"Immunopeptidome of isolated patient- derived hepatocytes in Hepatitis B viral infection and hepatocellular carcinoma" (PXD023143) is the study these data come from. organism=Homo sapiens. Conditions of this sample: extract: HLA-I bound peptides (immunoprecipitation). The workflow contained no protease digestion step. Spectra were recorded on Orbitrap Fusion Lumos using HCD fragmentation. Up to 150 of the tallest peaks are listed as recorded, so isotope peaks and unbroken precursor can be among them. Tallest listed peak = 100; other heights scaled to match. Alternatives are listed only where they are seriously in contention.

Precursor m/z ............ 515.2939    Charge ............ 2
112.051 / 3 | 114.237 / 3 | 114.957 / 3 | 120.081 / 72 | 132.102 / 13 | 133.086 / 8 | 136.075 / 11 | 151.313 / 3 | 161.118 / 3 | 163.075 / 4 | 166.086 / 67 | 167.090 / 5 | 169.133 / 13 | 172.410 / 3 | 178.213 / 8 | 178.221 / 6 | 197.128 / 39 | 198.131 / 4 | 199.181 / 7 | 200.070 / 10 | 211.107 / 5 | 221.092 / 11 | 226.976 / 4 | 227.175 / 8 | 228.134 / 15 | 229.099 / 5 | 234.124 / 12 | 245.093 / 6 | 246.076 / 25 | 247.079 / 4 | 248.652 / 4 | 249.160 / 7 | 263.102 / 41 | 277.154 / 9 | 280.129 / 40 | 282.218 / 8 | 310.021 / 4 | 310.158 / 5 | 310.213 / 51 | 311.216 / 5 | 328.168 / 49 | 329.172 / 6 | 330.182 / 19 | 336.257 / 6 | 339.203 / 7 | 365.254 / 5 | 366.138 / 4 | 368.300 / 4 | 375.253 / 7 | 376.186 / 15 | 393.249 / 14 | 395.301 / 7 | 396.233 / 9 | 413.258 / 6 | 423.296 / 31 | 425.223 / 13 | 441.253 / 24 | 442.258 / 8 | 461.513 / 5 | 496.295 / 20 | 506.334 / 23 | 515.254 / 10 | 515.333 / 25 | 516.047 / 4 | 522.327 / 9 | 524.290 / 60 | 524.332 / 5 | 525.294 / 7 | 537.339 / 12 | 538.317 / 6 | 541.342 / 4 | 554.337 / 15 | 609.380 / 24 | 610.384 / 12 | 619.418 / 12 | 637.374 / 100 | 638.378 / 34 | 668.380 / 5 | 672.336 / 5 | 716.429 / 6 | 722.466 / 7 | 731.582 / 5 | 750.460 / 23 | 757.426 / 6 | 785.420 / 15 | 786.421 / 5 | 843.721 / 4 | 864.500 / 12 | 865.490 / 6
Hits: {"MPVPVILNF": "confident, 99%"}
Calculated monoisotopic mass: 1028.5729 Da; Share of listed intensity explained: 67%; Bonds covered: 7 of 8; Species: Homo sapiens
Labelled peaks:
mz,ion
637.374,b6
120.081,imm(F)
166.086,y1
524.290,b5
310.213,int(PVI)
328.168,b3
263.102,y2-NH3
280.129,y2
197.128,int(PV)
638.378,b6 13C
423.296,int(PVIL)
609.380,a6
506.334,int(PVPVI)
750.460,b7
496.295,a5
228.134,int(LN)
376.186,y3-NH3
393.249,int(PVPV)
425.223,b4
169.133,int(PV-CO)
864.500,b8
610.384,a6 13C
619.418,int(PVPVIL)
537.339,int(PVILN)
227.175,int(IL)
722.466,a7
525.294,b5 13C
199.181,int(IL-CO)
329.172,b3 13C
310.158,b3-H2O
311.216,int(PVI) 13C
229.099,b2
167.090,y1 13C
198.131,int(PV) 13C